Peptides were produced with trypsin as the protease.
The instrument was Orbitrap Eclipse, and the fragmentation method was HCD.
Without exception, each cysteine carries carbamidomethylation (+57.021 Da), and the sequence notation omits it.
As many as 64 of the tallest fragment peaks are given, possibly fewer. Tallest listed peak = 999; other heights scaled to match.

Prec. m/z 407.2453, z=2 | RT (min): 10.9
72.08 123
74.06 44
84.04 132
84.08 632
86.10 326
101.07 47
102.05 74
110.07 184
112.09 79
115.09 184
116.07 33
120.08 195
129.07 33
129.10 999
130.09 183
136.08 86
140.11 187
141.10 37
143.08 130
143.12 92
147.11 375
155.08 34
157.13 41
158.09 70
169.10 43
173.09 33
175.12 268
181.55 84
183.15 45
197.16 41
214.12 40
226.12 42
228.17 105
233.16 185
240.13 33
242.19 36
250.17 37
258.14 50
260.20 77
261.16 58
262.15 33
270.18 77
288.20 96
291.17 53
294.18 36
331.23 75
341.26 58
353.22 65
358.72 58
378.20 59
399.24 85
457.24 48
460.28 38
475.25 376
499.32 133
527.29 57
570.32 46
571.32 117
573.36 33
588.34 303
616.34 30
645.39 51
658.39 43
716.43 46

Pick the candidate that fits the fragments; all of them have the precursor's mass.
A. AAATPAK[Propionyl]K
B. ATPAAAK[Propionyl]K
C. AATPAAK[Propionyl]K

Answer: A

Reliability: 90%
Fragment matches:
74.06: immonium T
84.08: immonium K-NH3
115.09: a2
129.10: y1-H2O
130.09: y1-NH3
143.08: b2
147.11: y1
214.12: b3
250.17: y4(2+)
331.23: y2
499.32: y4